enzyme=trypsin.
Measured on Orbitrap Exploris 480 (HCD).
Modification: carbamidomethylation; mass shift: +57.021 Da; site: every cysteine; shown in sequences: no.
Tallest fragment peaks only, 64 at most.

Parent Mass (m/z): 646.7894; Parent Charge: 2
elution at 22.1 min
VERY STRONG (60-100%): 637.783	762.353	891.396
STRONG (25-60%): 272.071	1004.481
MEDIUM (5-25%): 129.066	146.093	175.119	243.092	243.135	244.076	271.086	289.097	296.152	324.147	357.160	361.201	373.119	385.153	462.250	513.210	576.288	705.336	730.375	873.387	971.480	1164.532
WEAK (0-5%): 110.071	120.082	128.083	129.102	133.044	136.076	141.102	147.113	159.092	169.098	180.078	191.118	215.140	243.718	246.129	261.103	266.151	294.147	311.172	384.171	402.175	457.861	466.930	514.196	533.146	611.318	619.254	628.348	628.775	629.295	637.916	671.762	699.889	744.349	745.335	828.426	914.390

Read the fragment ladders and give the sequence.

Neutral precursor mass: 1291.564 Da, from m/z 646.7894 at charge 2+.

y series from the C-terminal end, starting value H2O + H+ (19.018):
y1 175.119: +156.101 = R
y2 361.201: +186.082 = W
y3 462.250: +101.049 = T
y4 576.288: +114.038 = N
y5 705.336: +129.048 = E
y6 762.353: +57.017 = G
y7 891.396: +129.043 = E
y8 1004.481: +113.085 = L/I
MH+ exceeds the last y ion by 288.09, corresponding to a gap consistent with C(+57.02) + Q

b series, N-terminal residue first, counted from a proton (1.007):
b2 289.097: +288.090 = a gap consistent with C(+57.02) + Q
b3 402.175: +113.078 = L/I

Sequence with mass gaps: <gap 288.090>LEGENTWR. I and L are not distinguished.

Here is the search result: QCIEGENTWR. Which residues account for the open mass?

288.090: QC[Carbamidomethyl], 288.089 by calculation
Its calculated mass is 1291.562 Da, and the precursor gives 1291.564.

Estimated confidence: 0.99
Ions assigned: 637.783 (prec-18^2) | 891.396 (y7) | 762.353 (y6) | 1004.481 (y8) | 272.071 (b2-17) | 576.288 (y4) | 175.119 (y1) | 289.097 (b2) | 385.153 (b3-17) | 873.387 (y7-18) | 271.086 (b2-18) | 705.336 (y5) | 462.250 (y3) | 361.201 (y2) | 513.210 (b4-18) | 243.135 (int(IE)) | 384.171 (b3-18) | 261.103 (a2) | 744.349 (y6-18) | 159.092 (W immonium) | 745.335 (y6-17) | 133.044 (C(cam) immonium) | 215.140 (int(IE-28)) | 402.175 (b3) | 514.196 (b4-17)